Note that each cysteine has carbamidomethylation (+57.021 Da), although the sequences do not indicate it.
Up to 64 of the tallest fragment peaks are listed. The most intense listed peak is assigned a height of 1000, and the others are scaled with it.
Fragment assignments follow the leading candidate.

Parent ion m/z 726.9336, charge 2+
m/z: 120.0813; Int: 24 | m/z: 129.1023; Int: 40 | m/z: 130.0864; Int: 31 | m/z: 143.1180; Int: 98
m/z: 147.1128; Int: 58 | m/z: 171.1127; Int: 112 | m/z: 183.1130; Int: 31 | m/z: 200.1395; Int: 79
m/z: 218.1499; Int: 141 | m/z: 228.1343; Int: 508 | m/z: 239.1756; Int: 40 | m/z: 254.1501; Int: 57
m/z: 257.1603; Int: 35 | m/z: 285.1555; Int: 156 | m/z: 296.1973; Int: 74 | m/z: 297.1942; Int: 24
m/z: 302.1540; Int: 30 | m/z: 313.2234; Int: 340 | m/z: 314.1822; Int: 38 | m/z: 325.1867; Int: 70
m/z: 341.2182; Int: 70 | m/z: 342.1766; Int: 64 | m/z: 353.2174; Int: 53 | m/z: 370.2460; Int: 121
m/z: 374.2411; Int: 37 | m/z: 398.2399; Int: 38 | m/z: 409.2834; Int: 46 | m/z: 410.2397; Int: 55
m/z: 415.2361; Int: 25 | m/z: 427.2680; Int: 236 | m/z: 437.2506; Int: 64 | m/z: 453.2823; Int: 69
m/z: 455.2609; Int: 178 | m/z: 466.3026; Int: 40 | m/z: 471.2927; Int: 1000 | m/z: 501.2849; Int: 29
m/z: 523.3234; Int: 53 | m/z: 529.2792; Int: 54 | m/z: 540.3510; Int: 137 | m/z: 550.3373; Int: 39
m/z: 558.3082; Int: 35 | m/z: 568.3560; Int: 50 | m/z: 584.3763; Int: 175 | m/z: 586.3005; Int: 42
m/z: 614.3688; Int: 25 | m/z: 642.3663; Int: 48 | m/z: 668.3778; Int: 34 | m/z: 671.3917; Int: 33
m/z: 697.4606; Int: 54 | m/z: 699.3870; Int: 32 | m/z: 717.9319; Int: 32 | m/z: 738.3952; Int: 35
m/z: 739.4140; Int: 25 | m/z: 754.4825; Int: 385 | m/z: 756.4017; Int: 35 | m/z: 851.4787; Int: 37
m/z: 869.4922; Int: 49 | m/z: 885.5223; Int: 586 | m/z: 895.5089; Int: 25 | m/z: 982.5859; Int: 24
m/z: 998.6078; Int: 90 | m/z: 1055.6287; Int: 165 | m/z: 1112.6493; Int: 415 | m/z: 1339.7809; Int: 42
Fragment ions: y1-H2O (129.1023), y1-NH3 (130.0864), a2 (143.1180), y1 (147.1128), b2 (171.1127), a3 (200.1395), y2 (218.1499), b3 (228.1343), internal-PGV (254.1501), internal-GGLG (285.1555), internal-GIM (302.1540), a4 (313.2234), internal-PGVA (325.1867), b4 (341.2182), a5 (370.2460), y4 (374.2411), b5 (398.2399), internal-IMGL (415.2361), a6 (427.2680), b6-H2O (437.2506), b6 (455.2609), y5 (471.2927), b7-H2O (550.3373), y6 (584.3763), a8 (671.3917), y7 (697.4606), b8 (699.3870), precursor-H2O^2 (717.9319), b9-H2O (738.3952), y8 (754.4825), b9 (756.4017), b10-H2O (851.4787), b10 (869.4922), y9 (885.5223), y10 (998.6078), y11 (1055.6287), y12 (1112.6493), y15 (1339.7809)
Leading candidate: IGGLGGIMGLLPGVAK
Match confidence: 99%
Runners-up: -
Calculated monoisotopic mass: 1451.8534 Da
Precursor error: -0.5 ppm
Bond coverage: 14 of 15
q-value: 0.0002
Protein: Signal recognition particle protein (ffh, A0ABX6EHS4)

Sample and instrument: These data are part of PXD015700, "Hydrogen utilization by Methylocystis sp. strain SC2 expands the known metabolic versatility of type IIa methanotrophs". This one is from Methylocystis hydrogenophila. Peptides were produced with trypsin as the protease. Instrument = Q Exactive.